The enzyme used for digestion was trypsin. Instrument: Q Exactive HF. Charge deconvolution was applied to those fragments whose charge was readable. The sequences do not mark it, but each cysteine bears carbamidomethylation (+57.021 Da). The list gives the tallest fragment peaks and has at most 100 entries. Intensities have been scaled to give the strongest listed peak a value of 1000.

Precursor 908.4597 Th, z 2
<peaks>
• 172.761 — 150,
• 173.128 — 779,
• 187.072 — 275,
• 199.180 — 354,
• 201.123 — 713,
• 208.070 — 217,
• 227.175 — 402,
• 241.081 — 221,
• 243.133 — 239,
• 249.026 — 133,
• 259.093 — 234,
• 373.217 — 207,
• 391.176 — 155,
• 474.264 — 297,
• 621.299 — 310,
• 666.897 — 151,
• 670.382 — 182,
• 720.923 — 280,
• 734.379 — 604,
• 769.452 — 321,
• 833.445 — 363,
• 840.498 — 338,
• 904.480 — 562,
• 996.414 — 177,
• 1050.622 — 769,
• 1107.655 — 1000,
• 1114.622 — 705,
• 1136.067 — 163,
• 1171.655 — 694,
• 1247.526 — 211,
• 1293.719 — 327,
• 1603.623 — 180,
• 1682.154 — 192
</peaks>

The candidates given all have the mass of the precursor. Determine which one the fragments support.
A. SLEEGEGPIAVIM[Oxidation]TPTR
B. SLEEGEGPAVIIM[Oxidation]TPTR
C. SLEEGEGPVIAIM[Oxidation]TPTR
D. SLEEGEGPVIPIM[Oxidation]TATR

The peptide is SLEEGEGPIAVIM[Oxidation]TPTR (A). Matched b and y ions stand at 9 for A, 7 for B, 7 for C and 3 for D.

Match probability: 99%
Peak assignments: a2 = 173.128; internal EG = 187.072; b2 = 201.123; internal EE-H2O = 241.081; internal LE = 243.133; internal EE = 259.093; y3 = 373.217; y4 = 474.264; y5 = 621.299; y6-CH4SO = 670.382; y6 = 734.379; y7-CH4SO = 769.452; y7 = 833.445; y8 = 904.480; y10-CH4SO = 1050.622; y10 = 1114.622; y11 = 1171.655